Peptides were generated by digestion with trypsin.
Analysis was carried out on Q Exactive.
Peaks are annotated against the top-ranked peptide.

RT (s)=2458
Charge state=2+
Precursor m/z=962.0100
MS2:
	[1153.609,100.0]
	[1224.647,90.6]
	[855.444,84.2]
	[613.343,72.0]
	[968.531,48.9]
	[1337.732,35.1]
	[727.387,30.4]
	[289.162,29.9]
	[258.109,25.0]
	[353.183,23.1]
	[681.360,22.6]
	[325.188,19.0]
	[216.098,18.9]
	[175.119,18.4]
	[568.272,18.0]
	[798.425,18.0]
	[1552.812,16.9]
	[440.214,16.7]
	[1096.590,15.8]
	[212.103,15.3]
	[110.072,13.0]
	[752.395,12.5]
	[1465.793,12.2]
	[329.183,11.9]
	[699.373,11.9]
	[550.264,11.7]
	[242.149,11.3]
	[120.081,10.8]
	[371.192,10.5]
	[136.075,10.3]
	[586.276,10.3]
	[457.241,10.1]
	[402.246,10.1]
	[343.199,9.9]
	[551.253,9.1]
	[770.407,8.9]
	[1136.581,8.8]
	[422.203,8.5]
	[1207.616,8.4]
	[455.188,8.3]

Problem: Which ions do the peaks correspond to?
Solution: 175.119 y1, 212.103 int. NP, 216.098 int. SQ, 242.149 int. QL, 258.109 b3, 289.162 y3, 325.188 int. PNL, 329.183 int. LSQ, 343.199 a4, 353.183 b4-H2O, 371.192 b4, 402.246 y4, 440.214 b5-H2O, 568.272 b6-H2O, 613.343 y6, 681.360 b7-H2O, 699.373 b7, 727.387 y7, 752.395 b8-H2O, 770.407 b8, 798.425 y8, 855.444 y9, 968.531 y10, 1096.590 y11, 1136.581 y12-NH3, 1153.609 y12, 1207.616 y13-NH3, 1224.647 y13, 1337.732 y14, 1465.793 y15, 1552.812 y16

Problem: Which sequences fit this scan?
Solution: EAGLSQLAGQLGANPNLGGR
P(correct): 99%

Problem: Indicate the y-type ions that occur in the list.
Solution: y1, y3, y4, y6, y7, y8, y9, y10, y11, y12, y13, y14, y15 and y16.

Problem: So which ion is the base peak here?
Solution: Assignment for m/z 1153.609: y12, i.e. the last 12 residues (GQLGANPNLGGR), charge 1+.

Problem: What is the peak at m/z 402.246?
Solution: m/z 402.246: y4, the last 4 residues (LGGR), charge 1+.

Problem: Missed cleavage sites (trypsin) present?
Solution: There are none.